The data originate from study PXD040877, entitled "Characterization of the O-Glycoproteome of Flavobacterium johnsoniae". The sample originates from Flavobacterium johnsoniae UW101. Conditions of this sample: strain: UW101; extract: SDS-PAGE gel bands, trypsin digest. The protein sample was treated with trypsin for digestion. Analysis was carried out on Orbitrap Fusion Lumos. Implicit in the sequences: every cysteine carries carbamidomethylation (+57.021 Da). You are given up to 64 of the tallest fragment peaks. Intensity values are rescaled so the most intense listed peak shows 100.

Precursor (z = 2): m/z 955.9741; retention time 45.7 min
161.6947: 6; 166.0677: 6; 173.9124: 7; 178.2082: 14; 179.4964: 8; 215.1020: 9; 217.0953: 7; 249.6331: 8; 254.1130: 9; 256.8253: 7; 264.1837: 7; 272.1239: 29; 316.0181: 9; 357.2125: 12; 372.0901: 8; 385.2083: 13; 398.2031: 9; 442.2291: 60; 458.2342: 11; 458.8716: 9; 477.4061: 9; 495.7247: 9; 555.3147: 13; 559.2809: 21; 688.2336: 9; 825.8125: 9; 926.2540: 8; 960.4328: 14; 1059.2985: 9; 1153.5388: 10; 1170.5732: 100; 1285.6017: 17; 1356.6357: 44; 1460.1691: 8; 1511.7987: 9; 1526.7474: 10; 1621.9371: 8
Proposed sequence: (+26)-TSGLGIADPIATNDTPEGR, probability 90%
Modifications: an acetaldehyde adduct on the N-terminus
Calculated monoisotopic mass: 1909.9381 Da
Precursor mass error: -2.3 ppm
Explained intensity: 67%
Bonds covered: 10 of 18
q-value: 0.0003
Measured neutral mass: 1909.934 Da
What each peak is:
215.10  b2
254.11  b3-H2O
272.12  b3
357.21  a4
385.21  b4
442.23  b5
458.23  y4
555.31  b6
559.28  y5
960.43  y9
1153.54  y11-NH3
1170.57  y11
1285.60  y12
1356.64  y13
1526.75  y15